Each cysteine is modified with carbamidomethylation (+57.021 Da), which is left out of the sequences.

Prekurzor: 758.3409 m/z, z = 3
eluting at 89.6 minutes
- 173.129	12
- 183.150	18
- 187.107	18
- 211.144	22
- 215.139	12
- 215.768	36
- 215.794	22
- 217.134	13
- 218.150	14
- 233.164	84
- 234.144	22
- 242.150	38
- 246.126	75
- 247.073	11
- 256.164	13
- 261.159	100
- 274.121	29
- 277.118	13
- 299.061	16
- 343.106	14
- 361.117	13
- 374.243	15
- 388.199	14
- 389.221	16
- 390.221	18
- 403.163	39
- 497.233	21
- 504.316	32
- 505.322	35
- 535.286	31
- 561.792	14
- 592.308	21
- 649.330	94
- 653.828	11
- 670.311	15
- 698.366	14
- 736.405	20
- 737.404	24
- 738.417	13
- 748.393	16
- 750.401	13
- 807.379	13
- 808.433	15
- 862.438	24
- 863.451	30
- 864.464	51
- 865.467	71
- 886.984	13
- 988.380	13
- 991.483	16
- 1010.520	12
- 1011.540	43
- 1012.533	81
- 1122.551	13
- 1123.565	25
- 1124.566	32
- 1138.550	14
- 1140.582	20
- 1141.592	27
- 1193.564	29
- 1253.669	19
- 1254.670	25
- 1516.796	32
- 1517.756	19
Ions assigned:
| m/z | ion |
|---|---|
| 234.144 | y2 +SK |
| 535.286 | y5 +PGF |
| 592.308 | y6 +G |
| 649.330 | y7 +G |
| 748.393 | y8 +V |
| 862.438 | y9 +N |
| 991.483 | y10 +E |
| 1138.550 | y11 +F |
| 361.117 | b3 +EAC |
| 988.380 | b9 |
| 343.106 | b3-H2O |
Interpretation: EACPNGIDMFFENVGGPGFSK
Probability: 99%
Calculated monoisotopic mass: 2271.9929 Da | Backbone bonds with an ion: 10 of 20 | Neutral mass: 2272.001 Da | Order not shown by the fragments: E1-C3, P4-M9, P17-F19, S20-K21

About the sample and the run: Proteolytic enzyme: trypsin. Fragmentation: HCD; instrument: Q Exactive HF-X.